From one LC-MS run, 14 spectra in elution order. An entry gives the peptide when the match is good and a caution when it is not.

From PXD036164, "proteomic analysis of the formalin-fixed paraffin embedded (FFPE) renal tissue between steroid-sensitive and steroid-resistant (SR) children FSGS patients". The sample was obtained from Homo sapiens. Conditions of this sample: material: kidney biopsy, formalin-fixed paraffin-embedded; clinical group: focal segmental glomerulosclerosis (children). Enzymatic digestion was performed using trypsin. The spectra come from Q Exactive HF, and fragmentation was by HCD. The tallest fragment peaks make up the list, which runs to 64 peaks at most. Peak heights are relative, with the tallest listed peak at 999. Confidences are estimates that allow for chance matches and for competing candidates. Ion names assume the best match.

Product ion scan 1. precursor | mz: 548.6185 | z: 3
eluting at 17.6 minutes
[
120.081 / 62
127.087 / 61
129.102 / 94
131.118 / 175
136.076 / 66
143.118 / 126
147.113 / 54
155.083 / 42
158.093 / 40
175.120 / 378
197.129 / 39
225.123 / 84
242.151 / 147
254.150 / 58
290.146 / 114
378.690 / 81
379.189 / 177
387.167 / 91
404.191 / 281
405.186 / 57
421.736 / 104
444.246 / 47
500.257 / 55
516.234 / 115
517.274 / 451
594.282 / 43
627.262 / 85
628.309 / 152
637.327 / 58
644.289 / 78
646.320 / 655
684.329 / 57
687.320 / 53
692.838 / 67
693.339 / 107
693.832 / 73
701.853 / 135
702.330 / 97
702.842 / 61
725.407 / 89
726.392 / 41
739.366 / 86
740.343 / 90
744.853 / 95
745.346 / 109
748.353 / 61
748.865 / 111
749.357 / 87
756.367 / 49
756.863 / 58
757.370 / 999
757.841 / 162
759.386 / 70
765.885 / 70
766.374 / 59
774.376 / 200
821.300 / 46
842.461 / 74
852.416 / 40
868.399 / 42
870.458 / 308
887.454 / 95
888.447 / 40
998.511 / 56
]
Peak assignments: y1-NH3 158.093 | y1 175.120 | b2-NH3 225.123 | b2 242.151 | y2 290.146 | y6-H2O++ 378.690 | b6++ 379.189 | y3-NH3 387.167 | y3 404.191 | internal EK[+14.0157]ED 516.234 | y4 517.274 | y5-H2O 628.309 | y10++ 637.327 | y5 646.320 | y11-H2O++ 692.838 | y11-NH3++ 693.339 | y11++ 701.853 | b6-H2O 739.366 | b6-NH3 740.343 | y6-H2O 756.367 | y12-H2O++ 756.863 | b6 757.370 | y12++ 765.885 | y6 774.376 | a7 842.461 | b7 870.458 | y7 887.454 | b8 998.511
Plausible peptides: {"LQEK[+14.0157]EDLQELNDR": 0.50, "LQEKE[+14.0157]DLQELNDR": 0.20, "LQEKED[+14.0157]LQELNDR": 0.15}

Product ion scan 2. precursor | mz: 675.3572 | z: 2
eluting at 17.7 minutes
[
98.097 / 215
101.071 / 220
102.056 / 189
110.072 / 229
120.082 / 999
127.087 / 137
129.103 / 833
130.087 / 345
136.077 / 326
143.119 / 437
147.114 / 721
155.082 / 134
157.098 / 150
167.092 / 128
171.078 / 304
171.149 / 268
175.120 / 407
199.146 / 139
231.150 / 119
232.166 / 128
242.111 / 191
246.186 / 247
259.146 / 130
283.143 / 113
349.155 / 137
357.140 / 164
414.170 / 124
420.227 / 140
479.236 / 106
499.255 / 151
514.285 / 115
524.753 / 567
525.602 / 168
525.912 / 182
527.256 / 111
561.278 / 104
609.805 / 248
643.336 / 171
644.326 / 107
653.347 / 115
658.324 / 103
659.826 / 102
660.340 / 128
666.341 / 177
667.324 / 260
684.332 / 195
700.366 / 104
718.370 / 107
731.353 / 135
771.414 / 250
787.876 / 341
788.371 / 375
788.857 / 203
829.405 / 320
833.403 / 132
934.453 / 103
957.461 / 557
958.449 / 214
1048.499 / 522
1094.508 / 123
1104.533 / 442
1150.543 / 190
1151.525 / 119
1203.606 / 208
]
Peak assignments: imm Q 101.071 | imm E 102.056 | imm F 120.082 | y1-H2O 129.103 | y1-NH3 130.087 | y1 147.114 | y2 246.186 | b8++ 479.236 | b4 514.285 | b5 643.336 | parent-H2O++ 666.341 | b6 700.366 | b7 829.405 | b8 957.461 | y9 1094.508 | b9 1104.533 | b10 1203.606
Plausible peptides: {"K[+14.0157]LEEEGEQFVK": 0.90}
Bonds covered: 8 of 10
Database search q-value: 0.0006

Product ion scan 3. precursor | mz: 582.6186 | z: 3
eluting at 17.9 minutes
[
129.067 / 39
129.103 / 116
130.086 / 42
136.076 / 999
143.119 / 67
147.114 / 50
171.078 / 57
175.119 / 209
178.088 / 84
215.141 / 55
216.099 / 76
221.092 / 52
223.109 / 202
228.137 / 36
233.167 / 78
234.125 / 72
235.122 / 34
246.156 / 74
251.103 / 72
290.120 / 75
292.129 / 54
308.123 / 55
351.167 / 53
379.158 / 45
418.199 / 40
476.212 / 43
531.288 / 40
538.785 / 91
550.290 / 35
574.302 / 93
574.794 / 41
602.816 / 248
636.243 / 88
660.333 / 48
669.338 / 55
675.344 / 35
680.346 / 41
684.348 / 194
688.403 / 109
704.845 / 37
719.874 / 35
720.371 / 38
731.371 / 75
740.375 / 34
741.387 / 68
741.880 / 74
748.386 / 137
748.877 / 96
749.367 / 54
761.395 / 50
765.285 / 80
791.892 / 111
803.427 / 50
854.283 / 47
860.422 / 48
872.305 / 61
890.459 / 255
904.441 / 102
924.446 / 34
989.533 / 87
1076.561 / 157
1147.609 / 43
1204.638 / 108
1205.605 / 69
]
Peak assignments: internal GA 129.067 | imm Y 136.076 | y1 175.119 | internal SGA 216.099 | internal YG 221.092 | a2 223.109 | b2 251.103 | internal GAY 292.129 | b3 308.123 | a4 351.167 | b4 379.158 | y9++ 538.785 | y10++ 574.302 | y11++ 602.816 | y12-H2O++ 675.344 | y12++ 684.348 | y5 688.403 | y13++ 719.874 | y13++ isotope 720.371 | y14++ 748.386 | y15++ 791.892 | y6 803.427 | y7 890.459 | y8 989.533 | y9 1076.561 | y10 1147.609 | y11 1204.638
Plausible peptides: {"YSGAYGASVSDEELK[+14.0157]R": 0.50, "YSGAYGASVSDE[+14.0157]ELKR": 0.20, "YSGAYGASVSDEE[+14.0157]LKR": 0.20}

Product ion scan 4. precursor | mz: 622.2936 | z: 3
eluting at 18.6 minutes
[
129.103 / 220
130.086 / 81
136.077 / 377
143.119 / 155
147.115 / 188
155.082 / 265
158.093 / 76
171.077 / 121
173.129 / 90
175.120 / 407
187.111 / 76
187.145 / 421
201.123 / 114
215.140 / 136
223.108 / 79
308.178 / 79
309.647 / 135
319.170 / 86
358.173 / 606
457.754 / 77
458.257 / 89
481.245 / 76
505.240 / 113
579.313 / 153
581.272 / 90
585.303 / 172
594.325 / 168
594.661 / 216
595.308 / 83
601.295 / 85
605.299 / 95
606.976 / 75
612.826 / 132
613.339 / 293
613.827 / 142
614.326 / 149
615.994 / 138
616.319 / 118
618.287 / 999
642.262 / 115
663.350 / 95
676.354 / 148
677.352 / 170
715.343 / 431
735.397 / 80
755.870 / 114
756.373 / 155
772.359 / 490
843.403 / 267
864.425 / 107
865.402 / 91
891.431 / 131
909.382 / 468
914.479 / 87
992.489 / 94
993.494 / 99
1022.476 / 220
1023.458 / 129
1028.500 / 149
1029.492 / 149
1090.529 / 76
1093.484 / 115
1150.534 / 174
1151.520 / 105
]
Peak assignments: b2 155.082 | y1-NH3 158.093 | internal P[+15.9949]G 171.077 | y1 175.120 | y6++ 309.647 | y3 319.170 | y7++ 358.173 | y5 505.240 | y6 618.287 | b7 642.262 | y7 715.343 | y8 772.359 | y9 843.403 | b10 909.382 | b11 1022.476 | b12 1093.484 | b13 1150.534
Plausible peptides: {"GPP[+15.9949]GP[+15.9949]M[+15.9949]GPP[+15.9949]GLAGPP[+15.9949]GESGR": 0.25, "GP[+15.9949]P[+15.9949]GPM[+15.9949]GPP[+15.9949]GLAGPP[+15.9949]GESGR": 0.25, "GP[+15.9949]P[+15.9949]GP[+15.9949]MGPP[+15.9949]GLAGPP[+15.9949]GESGR": 0.10}

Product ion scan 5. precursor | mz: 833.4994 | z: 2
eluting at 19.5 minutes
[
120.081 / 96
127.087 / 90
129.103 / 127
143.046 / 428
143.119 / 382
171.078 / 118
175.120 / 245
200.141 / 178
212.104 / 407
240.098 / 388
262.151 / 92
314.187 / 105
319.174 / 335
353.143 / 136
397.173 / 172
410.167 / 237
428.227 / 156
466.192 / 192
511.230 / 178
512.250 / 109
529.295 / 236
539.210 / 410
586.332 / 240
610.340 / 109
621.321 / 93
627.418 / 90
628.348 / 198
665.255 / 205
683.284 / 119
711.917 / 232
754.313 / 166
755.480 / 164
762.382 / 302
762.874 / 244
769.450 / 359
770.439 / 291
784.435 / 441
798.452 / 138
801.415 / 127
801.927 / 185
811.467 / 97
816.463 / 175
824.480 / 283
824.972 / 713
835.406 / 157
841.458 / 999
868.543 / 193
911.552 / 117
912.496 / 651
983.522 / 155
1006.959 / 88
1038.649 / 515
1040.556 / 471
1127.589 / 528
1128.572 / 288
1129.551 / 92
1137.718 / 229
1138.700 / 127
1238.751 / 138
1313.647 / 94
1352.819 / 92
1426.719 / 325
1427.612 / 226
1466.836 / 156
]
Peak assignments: y1-H2O 129.103 | b2 200.141 | b3 314.187 | b4 428.227 | b5-NH3 512.250 | b6-H2O 610.340 | b6 628.348 | b13++ 711.917 | b8 798.452 | y7 868.543 | y9 1038.649 | y10 1137.718 | y12 1352.819
Plausible peptides: {"GK[+14.0157]NNTVGLIQLNRPK": 0.90}
Bonds covered: 7 of 14
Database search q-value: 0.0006

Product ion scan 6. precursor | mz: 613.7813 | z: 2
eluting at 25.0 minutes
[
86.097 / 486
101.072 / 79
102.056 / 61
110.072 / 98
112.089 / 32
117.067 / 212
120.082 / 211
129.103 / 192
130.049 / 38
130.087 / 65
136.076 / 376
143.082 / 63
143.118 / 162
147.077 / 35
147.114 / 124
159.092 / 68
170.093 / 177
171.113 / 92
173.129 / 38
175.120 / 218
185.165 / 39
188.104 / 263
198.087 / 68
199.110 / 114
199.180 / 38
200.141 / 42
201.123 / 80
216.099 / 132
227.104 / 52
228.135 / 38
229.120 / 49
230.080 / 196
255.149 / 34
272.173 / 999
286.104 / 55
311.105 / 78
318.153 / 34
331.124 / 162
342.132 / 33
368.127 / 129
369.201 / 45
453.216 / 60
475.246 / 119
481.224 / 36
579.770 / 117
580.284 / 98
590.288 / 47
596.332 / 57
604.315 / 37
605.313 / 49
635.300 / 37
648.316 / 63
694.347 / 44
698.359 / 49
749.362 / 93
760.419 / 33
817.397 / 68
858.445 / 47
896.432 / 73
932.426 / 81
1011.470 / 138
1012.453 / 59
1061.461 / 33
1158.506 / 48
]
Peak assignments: a1 117.067 | imm F 120.082 | y1 175.120 | a2 188.104 | b2-H2O 198.087 | b2 216.099 | y2-NH3 255.149 | y2 272.173 | b3 331.124 | y5 648.316 | y6 749.362 | y7 896.432
Plausible peptides: {"[+57.0215]-SADFTNFDPR": 0.70}

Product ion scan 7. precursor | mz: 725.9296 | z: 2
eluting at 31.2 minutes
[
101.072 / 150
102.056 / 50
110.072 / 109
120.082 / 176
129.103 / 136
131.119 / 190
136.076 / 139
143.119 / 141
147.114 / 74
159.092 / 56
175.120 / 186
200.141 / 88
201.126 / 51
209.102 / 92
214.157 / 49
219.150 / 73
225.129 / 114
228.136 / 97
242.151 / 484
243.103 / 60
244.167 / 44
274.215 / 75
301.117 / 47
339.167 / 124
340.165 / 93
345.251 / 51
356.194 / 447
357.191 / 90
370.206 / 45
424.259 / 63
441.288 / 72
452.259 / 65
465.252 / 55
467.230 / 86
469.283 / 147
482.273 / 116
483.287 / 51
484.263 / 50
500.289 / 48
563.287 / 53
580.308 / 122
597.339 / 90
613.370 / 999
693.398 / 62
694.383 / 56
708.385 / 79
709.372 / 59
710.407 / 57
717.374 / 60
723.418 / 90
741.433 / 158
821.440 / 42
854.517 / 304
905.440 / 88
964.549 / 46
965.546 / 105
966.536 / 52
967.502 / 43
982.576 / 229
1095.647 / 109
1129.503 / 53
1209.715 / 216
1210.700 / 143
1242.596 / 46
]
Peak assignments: imm Q 101.072 | internal NL-CO 200.141 | a2 214.157 | b2-NH3 225.129 | internal NL 228.136 | b2 242.151 | y2 274.215 | b3-NH3 339.167 | internal PGNA 340.165 | y3 345.251 | b3 356.194 | y4-H2O 441.288 | b4-NH3 452.259 | b4 469.283 | internal PGNAK[+14.0157] 482.273 | y9-NH3++ 483.287 | b5-NH3 580.308 | b5 597.339 | y6 613.370 | b6-NH3 693.398 | y7 741.433 | y8 854.517 | y9-NH3 965.546 | y9 982.576 | y10 1095.647 | y11 1209.715
Plausible peptides: {"LQNLQLQPGNAK[+14.0157]L": 0.90}
Bonds covered: 8 of 12
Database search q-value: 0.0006

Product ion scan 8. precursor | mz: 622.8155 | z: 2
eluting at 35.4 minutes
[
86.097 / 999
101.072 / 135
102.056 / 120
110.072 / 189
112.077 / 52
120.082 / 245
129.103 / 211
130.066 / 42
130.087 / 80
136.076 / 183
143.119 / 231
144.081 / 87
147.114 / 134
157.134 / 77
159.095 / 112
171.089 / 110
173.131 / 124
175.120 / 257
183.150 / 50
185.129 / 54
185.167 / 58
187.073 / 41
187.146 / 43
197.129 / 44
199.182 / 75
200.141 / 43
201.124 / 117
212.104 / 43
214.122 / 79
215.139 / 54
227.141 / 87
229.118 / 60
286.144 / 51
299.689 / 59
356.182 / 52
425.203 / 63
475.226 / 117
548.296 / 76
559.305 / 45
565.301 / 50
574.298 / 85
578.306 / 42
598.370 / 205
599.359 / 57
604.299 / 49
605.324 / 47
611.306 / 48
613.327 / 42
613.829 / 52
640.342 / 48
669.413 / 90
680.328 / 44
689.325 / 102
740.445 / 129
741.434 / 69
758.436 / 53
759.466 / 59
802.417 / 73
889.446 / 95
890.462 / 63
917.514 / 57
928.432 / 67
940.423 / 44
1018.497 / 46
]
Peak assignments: imm L/I 86.097 | imm Q 101.072 | imm E 102.056 | y1 175.120 | b2 227.141 | b3 356.182 | b4-H2O 425.203 | y4 475.226 | y5 574.298 | y6 689.325 | y7 802.417 | y8 889.446 | y9 1018.497
Plausible peptides: {"[+27.9949]-VVESLDVGQDR": 0.85}
Bonds covered: 7 of 10
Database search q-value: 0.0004

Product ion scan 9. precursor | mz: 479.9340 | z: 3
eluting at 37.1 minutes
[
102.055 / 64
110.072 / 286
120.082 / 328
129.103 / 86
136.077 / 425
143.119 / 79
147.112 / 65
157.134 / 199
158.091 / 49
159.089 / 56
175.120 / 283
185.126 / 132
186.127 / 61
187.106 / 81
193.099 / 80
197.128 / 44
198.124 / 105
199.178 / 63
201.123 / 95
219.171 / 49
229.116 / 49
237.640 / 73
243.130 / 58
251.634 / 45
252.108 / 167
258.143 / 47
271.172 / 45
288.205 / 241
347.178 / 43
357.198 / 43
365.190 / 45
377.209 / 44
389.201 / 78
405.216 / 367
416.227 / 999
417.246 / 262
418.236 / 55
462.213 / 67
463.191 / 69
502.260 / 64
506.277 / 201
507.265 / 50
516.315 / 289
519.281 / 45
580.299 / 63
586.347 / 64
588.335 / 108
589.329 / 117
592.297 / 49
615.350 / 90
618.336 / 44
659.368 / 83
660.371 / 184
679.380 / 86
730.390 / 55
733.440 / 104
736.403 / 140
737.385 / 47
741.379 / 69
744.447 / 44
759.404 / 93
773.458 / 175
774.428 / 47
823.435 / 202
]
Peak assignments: nothing assigned
Plausible peptides: no confident match

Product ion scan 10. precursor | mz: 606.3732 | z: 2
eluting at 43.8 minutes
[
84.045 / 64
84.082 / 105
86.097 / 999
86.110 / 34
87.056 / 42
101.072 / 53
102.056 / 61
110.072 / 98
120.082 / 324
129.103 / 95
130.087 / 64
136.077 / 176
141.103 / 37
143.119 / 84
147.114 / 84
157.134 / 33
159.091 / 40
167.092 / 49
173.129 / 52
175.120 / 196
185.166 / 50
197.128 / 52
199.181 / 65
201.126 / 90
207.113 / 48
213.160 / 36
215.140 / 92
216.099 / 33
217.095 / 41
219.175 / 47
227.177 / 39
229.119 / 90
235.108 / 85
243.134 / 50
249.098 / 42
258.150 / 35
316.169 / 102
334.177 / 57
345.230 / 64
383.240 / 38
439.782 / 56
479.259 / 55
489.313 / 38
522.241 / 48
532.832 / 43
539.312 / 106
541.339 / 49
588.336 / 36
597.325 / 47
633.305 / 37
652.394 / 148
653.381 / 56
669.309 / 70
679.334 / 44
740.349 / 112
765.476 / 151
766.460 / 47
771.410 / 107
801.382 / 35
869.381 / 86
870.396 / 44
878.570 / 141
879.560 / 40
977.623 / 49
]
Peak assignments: imm L/I 86.097 | imm H 110.072 | imm F 120.082 | y1 175.120 | internal VL-CO 185.166 | internal LL-CO 199.181 | a2 207.113 | internal VL 213.160 | b2-H2O 217.095 | internal LL 227.177 | b2 235.108 | b3-H2O 316.169 | b3 334.177 | y3 345.230 | y6++ 383.240 | y7++ 439.782 | y8++ 489.313 | y9++ 532.832 | y4 539.312 | y5 652.394 | y6 765.476 | y7 878.570 | y8 977.623
Plausible peptides: {"FSVLLLH[+57.0215]GIR": 0.75}

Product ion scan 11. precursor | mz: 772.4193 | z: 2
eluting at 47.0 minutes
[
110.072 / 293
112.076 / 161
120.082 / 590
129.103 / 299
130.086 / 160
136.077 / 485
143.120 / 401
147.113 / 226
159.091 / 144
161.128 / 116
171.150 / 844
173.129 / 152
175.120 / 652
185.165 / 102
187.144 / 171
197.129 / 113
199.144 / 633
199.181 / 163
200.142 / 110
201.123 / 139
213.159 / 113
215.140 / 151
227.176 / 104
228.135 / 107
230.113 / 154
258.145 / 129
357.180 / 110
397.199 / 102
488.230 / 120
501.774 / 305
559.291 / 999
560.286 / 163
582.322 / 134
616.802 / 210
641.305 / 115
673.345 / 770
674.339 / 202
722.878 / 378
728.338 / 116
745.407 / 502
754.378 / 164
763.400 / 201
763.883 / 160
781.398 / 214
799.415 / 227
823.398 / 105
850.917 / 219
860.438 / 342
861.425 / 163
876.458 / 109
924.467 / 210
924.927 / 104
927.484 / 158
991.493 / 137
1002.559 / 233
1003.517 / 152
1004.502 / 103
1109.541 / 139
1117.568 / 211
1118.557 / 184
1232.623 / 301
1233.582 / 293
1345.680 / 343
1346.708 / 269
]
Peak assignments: imm F 120.082 | imm Y 136.077 | a2 171.150 | y1 175.120 | internal VL-CO 185.165 | b2 199.144 | internal VL 213.159 | internal DK[+14.0157] 258.145 | y7++ 501.774 | y8++ 559.291 | y9++ 616.802 | y10++ 673.345 | y11++ 722.878 | y5 745.407 | parent-H2O++ 763.400 | b7-H2O 781.398 | b7 799.415 | y6 860.438 | y7 1002.559 | b9 1109.541 | y8 1117.568 | y10 1345.680
Plausible peptides: {"VVLDDK[+14.0157]DYFLFR": 0.90}
Bonds covered: 9 of 11
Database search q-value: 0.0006

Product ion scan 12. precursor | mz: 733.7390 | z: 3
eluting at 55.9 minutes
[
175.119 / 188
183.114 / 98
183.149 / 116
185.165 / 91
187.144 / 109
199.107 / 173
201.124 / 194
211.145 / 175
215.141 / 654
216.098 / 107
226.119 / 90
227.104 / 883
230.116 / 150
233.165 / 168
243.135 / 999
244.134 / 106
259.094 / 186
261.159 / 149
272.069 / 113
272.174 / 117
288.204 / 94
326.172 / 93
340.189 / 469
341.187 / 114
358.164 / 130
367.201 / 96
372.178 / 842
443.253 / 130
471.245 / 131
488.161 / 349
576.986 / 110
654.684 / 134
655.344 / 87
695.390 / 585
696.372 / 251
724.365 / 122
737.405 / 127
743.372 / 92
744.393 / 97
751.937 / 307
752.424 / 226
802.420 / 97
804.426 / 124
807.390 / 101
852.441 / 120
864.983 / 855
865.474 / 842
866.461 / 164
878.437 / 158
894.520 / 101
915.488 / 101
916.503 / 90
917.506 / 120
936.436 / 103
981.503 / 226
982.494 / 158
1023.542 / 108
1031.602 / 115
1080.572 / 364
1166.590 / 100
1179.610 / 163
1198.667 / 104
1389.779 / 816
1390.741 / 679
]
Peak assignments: internal LP-CO 183.149 | internal PE-CO 199.107 | internal LP 211.145 | a2 215.141 | internal PE 227.104 | b2 243.135 | internal EE 259.094 | internal EVP 326.172 | internal PEL 340.189 | internal EEV 358.164 | y3 367.201 | b3 372.178 | a4 443.253 | b4 471.245 | y12++ 695.390 | y6 737.405 | y13++ 751.937 | y7 852.441 | y15++ 864.983 | y8 981.503 | y9 1080.572 | y10 1179.610 | y12 1389.779
Plausible peptides: {"IEEVPELPLVVEDK[+14.0157]VEGYK": 0.50, "IEEVPELPLVVEDKVE[+14.0157]GYK": 0.20, "IEEVPELPLVVED[+14.0157]KVEGYK": 0.15}

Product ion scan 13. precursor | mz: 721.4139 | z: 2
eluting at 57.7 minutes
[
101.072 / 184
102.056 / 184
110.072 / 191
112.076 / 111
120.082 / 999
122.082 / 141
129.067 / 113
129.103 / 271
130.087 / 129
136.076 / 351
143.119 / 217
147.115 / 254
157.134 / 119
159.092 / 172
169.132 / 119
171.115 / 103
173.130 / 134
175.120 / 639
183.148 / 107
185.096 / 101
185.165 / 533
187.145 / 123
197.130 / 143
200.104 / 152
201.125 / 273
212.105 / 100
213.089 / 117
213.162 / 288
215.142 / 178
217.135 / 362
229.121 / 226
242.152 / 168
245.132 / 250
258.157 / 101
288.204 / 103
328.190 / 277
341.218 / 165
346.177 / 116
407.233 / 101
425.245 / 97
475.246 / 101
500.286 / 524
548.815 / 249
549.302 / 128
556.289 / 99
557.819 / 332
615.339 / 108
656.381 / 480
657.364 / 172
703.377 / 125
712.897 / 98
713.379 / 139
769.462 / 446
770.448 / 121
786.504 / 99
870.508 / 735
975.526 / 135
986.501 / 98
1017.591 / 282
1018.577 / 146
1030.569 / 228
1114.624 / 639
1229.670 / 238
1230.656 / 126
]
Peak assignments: imm F 120.082 | y1 175.120 | internal DP-CO 185.096 | a2 185.165 | internal TI-CO 187.145 | internal TI-H2O 197.130 | internal LD-CO 201.125 | internal DP 213.089 | b2 213.162 | internal TI 215.142 | internal PF-CO 217.135 | internal LD 229.121 | internal PF 245.132 | b3 328.190 | internal PFT 346.177 | b4-H2O 407.233 | b4 425.245 | y4 500.286 | y9-H2O++ 548.815 | y9-NH3++ 549.302 | y9++ 557.819 | y10++ 615.339 | y5 656.381 | parent-NH3++ 712.897 | y6 769.462 | y7 870.508 | y8 1017.591 | y9 1114.624 | y10 1229.670
Plausible peptides: {"VLDPFTIK[+27.9949]PLDR": 0.90}
Bonds covered: 8 of 11
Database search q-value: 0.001

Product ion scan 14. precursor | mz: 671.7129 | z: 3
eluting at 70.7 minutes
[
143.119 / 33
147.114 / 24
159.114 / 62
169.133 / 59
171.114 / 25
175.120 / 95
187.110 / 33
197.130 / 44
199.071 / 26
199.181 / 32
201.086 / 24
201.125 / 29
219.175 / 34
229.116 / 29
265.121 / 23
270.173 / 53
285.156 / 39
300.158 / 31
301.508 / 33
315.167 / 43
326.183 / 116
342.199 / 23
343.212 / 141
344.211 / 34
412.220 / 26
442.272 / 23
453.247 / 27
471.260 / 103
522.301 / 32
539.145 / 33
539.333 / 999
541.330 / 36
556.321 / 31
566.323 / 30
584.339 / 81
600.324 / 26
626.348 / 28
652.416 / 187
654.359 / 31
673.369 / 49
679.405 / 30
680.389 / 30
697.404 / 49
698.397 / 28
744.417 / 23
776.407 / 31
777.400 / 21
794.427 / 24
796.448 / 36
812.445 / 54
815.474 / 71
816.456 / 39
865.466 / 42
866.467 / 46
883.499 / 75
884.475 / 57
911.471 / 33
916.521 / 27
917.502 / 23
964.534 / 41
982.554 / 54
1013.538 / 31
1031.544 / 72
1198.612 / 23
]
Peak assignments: internal AV-CO 143.119 | a2 159.114 | internal PV-CO 169.133 | internal AV 171.114 | y1 175.120 | b2 187.110 | internal PV 197.130 | internal LD-CO 201.125 | internal LD 229.116 | y5++ 270.173 | internal QK[+27.9949] 285.156 | internal LDA 300.158 | b3 315.167 | y3-NH3 326.183 | y3 343.212 | y4 442.272 | b4-H2O 453.247 | b4 471.260 | y5-NH3 522.301 | y5 539.333 | b5-H2O 566.323 | b5 584.339 | y6 652.416 | b6-H2O 679.405 | b6-NH3 680.389 | b14-H2O++ 777.400 | b7-H2O 794.427 | b7 812.445 | y7 815.474 | b8-H2O 865.466 | b8-NH3 866.467 | b8 883.499 | b16++ 884.475 | b17-NH3++ 911.471 | y8 916.521 | b9-H2O 964.534 | b9 982.554 | y9-H2O 1013.538 | y9 1031.544 | b11 1198.612
Plausible peptides: {"SVQK[+27.9949]LLDAVDTYIPVPAR": 0.90}
Bonds covered: 15 of 17
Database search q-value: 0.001